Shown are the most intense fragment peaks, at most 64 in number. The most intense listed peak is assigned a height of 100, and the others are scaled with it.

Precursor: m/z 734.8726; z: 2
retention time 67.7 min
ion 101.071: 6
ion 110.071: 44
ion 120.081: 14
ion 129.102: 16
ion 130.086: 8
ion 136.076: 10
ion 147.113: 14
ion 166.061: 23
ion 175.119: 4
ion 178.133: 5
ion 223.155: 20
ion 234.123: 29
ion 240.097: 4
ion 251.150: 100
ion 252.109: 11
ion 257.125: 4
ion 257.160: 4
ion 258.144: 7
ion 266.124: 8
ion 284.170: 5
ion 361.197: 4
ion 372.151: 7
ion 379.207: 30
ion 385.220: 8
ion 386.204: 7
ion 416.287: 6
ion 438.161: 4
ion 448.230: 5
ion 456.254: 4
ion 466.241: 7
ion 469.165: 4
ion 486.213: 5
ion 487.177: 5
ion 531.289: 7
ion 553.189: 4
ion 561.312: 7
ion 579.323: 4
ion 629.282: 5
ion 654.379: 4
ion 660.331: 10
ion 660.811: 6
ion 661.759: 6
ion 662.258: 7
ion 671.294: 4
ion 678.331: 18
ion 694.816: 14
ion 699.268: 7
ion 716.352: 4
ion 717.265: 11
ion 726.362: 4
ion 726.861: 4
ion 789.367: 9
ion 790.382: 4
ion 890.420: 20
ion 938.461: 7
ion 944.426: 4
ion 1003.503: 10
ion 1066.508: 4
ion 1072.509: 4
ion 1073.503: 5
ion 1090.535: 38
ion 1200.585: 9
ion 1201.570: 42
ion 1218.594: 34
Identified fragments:
mz,ion
147.113,y1
531.289,y4
660.331,y5
789.367,y6
890.420,y7
1003.503,y8
1090.535,y9
1218.594,y10
678.331,y11^2
251.150,b2
379.207,b3
466.241,b4
579.323,b5
938.461,b8
1066.508,b9
129.102,y1-H2O
130.086,y1-NH3
257.160,y2-H2O
258.144,y2-NH3
385.220,y3-H2O
386.204,y3-NH3
1073.503,y9-NH3
1200.585,y10-H2O
1201.570,y10-NH3
361.197,b3-H2O
448.230,b4-H2O
561.312,b5-H2O
223.155,a2
726.362,precursor-NH3^2
257.125,QQ internal
266.124,HQ internal
101.071,immonium Q
110.071,immonium H
726.861,precursor-NH3^2 13C
Leading candidate: LHQSLTEEQQQK
Conf.: confident, 99%
PTMs: none
Chemical formula: C61H101N19O23
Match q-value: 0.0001
Source protein: DUF3549 domain-containing protein (VC_0886, Q9KTL6)
Position in protein: 101-112
Species: Vibrio cholerae
Residues the ladder does not order: none

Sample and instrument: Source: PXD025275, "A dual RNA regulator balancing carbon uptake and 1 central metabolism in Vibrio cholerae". Sample origin: Vibrio cholerae O1 biovar El Tor str. N16961. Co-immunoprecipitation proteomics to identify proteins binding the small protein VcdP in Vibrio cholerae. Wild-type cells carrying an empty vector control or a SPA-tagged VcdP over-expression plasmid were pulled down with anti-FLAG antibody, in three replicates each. Sample conditions: material: cell lysate immunoprecipitate; genotype: wild type with empty vector control; treatment: anti-FLAG pull-down; medium: LB; time: mid-log phase. For digestion, trypsin was used. Fragmentation was carried out by HCD, with Q Exactive Plus as the instrument.